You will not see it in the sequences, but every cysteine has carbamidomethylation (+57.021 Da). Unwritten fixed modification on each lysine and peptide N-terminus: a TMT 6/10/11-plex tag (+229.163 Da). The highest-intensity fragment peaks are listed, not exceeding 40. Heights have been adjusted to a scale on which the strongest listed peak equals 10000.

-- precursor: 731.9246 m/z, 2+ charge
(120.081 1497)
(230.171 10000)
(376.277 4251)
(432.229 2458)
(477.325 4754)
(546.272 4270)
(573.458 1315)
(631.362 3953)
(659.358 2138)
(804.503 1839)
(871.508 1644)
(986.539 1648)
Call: SDNLLVDTK
Posterior probability: 99%
Modifications: only the fixed ones; Formula: C58[13C]8H113N13[15N]2O21; Calculated monoisotopic mass: 1461.8445 Da; Matched intensity: 93%; Bond coverage: 6 of 8; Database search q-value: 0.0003; Source protein: Cytochrome b-c1 complex subunit Rieske, mitochondrial (uqcrfs1, A7MCR1); Protein positions: 37-45; Neutral mass: 1461.835 Da; Stretches of unproven order: S1-D2, L5-V6
Identified fragments:
(120.081 1497) = n/a
(230.171 10000) = whole tag
(376.277 4251) = y1
(432.229 2458) = b2
(477.325 4754) = y2
(546.272 4270) = b3
(573.458 1315) = n/a
(631.362 3953) = a4
(659.358 2138) = b4
(804.503 1839) = y5
(871.508 1644) = b6
(986.539 1648) = b7

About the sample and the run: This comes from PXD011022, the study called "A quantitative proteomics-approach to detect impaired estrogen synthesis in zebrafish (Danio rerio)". The sample material stems from Danio rerio. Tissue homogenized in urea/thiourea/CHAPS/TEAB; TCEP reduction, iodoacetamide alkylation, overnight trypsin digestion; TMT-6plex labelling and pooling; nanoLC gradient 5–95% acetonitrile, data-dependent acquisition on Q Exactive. The digestion used trypsin. Analysis was carried out on Q Exactive.